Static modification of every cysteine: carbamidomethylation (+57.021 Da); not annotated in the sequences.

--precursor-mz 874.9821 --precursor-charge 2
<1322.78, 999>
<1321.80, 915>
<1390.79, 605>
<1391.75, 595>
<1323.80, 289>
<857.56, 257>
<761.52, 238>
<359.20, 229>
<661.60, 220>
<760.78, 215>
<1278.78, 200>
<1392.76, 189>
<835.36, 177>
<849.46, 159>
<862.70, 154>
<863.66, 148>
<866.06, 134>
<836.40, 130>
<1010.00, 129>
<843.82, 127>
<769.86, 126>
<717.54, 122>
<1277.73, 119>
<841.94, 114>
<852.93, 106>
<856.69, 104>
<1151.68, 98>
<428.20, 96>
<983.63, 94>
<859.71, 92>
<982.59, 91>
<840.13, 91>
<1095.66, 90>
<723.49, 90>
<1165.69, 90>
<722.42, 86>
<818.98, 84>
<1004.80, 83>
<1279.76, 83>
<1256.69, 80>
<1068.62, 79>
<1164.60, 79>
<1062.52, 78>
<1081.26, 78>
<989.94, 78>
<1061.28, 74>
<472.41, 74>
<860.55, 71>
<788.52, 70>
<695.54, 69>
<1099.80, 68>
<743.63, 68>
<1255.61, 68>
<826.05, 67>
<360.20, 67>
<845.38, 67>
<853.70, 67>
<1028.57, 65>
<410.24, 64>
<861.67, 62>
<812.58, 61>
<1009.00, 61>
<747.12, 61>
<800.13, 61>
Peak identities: 359.20 is y_3 | 472.41 is y_4 | 722.42 is y_6 | 982.59 is y_8 | 1095.66 is y_9 | 1321.80 is y_11 | 661.60 is y_11^2 | 428.20 is b_4 | 1164.60 is b_10 | 1277.73 is b_11 | 1390.79 is b_12 | 410.24 is b_4-H2O | 866.06 is prec-H2O^2 | 360.20 is y_3 iso1 | 1391.75 is b_12 iso1
Candidate: LDAQPELFIHIIPDK [secure]
Modified residues: none
Elemental formula: C82H129N19O23
Explained intensity: 36%
Taxon: Ceratopteris richardii
Precursor neutral mass: 1747.950 Da
Residues the ladder does not order: L1-Q4, P5-E6, F8-I9, P13-K15

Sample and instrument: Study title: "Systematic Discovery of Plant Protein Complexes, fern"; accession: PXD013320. In terms of species, the sample is from Ceratopteris richardii. Sample conditions: run type: fraction series; material: frond extract; extract: native extract, size exclusion chromatography. Enzyme used for proteolysis: trypsin. Instrument of acquisition: Orbitrap Fusion. Expect fragment mass errors of up to 0.5 m/z.